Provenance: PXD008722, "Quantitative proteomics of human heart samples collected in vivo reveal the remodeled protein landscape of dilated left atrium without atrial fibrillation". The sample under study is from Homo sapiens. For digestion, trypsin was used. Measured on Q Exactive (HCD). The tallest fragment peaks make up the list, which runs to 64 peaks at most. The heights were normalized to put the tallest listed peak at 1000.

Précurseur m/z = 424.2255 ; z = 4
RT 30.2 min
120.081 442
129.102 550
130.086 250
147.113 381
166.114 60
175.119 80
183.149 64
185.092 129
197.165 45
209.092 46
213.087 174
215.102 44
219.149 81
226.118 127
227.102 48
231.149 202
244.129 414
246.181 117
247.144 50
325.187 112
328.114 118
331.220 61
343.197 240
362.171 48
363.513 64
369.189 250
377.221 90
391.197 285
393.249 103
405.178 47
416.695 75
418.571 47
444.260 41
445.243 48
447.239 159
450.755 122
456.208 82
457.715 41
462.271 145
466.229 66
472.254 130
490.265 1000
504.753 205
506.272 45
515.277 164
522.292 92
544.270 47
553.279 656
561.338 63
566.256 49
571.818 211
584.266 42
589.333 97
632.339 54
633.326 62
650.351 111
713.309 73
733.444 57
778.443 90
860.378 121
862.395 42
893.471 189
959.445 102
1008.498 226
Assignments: imm. F at 120.081 | y1-H2O at 129.102 | y1-NH3 at 130.086 | y1 at 147.113 | internal-PD-CO at 185.092 | internal-PD at 213.087 | internal-DV at 215.102 | internal-VF-CO at 219.149 | b2-H2O at 226.118 | b2-NH3 at 227.102 | b2 at 244.129 | y2 at 246.181 | internal-VF at 247.144 | b3-H2O at 325.187 | internal-PDD at 328.114 | b3 at 343.197 | internal-DVF at 362.171 | y9(3+) at 369.189 | y3 at 393.249 | internal-QEF at 405.178 | y7(2+) at 447.239 | internal-PDDK at 456.208 | a4 at 462.271 | b4-H2O at 472.254 | b4 at 490.265 | y8(2+) at 504.753 | y4 at 522.292 | y9-H2O(2+) at 544.270 | y9(2+) at 553.279 | a5 at 561.338 | internal-PDDKQ at 584.266 | b5 at 589.333 | y5-H2O at 632.339 | y5-NH3 at 633.326 | y5 at 650.351 | internal-PDDKQE at 713.309 | y6 at 778.443 | y7 at 893.471 | y8 at 1008.498
Call: KDVFVPDDKQEFVK
Confidence in the match: 0.99
Modifications: none | Chemical formula: C78H120N18O24 | Precursor error: +0.4 ppm | Backbone bonds with an ion: 12 of 13 | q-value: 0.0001 | Protein: Myosin-7 (MYH7, P12883) | Location: 35-48 | Neutral mass: 1692.873 Da | Residues whose order the peaks leave open: K1-D2